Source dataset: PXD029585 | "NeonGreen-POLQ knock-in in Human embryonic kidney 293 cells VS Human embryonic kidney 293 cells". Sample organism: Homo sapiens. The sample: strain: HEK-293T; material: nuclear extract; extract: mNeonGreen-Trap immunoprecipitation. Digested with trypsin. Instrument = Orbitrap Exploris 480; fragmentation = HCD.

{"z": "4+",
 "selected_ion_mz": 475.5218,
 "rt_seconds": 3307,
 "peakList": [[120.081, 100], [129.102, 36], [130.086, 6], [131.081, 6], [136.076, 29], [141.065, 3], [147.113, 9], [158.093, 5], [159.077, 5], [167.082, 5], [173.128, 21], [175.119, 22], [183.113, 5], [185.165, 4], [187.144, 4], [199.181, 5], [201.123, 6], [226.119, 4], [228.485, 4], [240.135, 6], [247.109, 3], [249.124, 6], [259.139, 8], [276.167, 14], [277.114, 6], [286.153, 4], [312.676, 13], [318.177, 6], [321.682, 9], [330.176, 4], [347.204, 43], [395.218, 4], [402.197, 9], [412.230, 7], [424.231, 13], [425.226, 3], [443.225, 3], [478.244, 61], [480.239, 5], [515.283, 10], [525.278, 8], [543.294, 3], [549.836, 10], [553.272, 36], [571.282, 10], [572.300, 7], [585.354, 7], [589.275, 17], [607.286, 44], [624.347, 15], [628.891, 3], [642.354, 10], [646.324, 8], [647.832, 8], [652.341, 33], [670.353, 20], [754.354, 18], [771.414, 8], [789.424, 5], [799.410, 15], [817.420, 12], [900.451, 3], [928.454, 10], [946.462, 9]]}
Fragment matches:
  147.113 y1 +K
  131.081 y2^2 +N
  318.177 y3 +G
  549.836 y10^2
  585.354 y11^2 +A
  201.123 b2 +SI
  572.300 b5 +KEN
  129.102 y1-H2O
  130.086 y1-NH3
  183.113 b2-H2O
  173.128 a2
Best hit: SIKENASAGVERLLLGNK
Confidence: highly likely
Mass error: -0.2 ppm
Explained intensity: 14%
Bonds covered: 7 of 17
From protein: Ras-related protein Rab-13 (RAB13, P51153)
Protein's organism: Homo sapiens
Order taken from the database: S1-I2, K3-N5, A6-S7, G9-L15
Probably co-isolated: EGVREVFEMATR (3+), giving y1 175.119, y2 276.167, y3 347.204, y4 478.244, b5 571.282, y5 607.286, b6 670.353, y6 754.354, b7 817.420, b8 946.462